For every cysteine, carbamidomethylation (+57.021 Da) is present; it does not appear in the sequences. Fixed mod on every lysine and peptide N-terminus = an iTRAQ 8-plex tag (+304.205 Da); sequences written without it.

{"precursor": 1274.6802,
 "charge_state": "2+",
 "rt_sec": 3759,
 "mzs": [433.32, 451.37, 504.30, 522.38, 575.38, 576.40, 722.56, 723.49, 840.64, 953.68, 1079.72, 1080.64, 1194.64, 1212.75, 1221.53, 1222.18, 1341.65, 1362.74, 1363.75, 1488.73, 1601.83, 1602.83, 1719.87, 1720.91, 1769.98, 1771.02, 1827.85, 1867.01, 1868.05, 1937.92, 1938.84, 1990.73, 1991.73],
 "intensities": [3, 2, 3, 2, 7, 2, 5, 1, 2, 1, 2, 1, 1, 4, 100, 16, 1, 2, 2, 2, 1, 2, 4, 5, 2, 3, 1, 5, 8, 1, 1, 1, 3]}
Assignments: 451.37 -> y1 +K; 522.38 -> y2 +A; 722.56 -> y4 +SI; 1079.72 -> y7 +ELD; 504.30 -> b2 +QA; 575.38 -> b3 +A; 576.40 -> b3 isotope; 723.49 -> y4 isotope; 1080.64 -> y7 isotope
Rank 1: QAAP[Oxidation]CVLFFDELDSIAK
Probability: 40%
Other possibilities: other [60%]

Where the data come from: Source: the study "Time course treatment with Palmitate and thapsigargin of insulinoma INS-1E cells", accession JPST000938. Sample from Rattus rattus. Recorded for this sample: material: INS-1E insulinoma cells; strain: INS-1E. Proteolysis: trypsin. Mass spectrometer LTQ Orbitrap Velos, fragmentation CID. Fragment tolerance: 0.5 m/z.